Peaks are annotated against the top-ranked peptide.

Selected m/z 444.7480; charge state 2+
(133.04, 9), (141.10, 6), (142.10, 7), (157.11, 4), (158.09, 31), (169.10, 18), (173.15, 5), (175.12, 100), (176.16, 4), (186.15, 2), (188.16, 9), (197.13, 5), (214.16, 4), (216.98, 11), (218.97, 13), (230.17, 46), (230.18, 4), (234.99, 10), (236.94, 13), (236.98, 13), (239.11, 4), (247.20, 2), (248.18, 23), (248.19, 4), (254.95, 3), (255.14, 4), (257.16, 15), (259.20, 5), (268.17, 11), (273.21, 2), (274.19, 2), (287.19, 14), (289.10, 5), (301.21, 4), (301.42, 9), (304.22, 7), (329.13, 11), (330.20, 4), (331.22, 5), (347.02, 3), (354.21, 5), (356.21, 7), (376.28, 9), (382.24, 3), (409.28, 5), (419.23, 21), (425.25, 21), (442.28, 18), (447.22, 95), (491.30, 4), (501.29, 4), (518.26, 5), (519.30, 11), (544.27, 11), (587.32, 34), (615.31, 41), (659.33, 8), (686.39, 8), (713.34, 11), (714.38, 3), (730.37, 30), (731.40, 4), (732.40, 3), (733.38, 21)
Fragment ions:
- 175.12: y1
- 274.19: y2
- 442.28: y4
- 287.19: b1
- 447.22: b3
- 544.27: b4
- 615.31: b5
- 714.38: b6
- 157.11: y1-H2O
- 158.09: y1-NH3
- 257.16: y2-NH3
- 425.25: y4-NH3
- 259.20: a1
- 419.23: a3
- 587.32: a5
- 686.39: a6
- 141.10: int(PA-CO)
- 169.10: int(PA)
- 268.17: int(PAV)
- 329.13: int(GCPA)
- 230.17: whole tag
Possible peptides: {"[TMT6plex]-GGCPAVR": 0.95}
Formula: C34[13C]4H66N11[15N]O10S; Monoisotopic mass: 887.4850 Da; Backbone bonds with an ion: 5 of 6; Protein match: Ras/Rap GTPase-activating protein SynGAP (Syngap1, F6SEU4); Position in protein: 395-401; Residues whose order the peaks leave open: G2-C3

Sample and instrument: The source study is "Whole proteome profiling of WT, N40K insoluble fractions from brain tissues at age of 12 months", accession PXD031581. Derived from Mus musculus. The sample: run type: fraction series; material: hippocampus; time: 12 months of age; extract: RIPA-insoluble fraction (8 M urea, 2% SDS); tmt mix: wild type and N40K transgenic; fraction: 29. Digest: trypsin. Mass spectrometer: Q Exactive HF. Fragmentation method: HCD.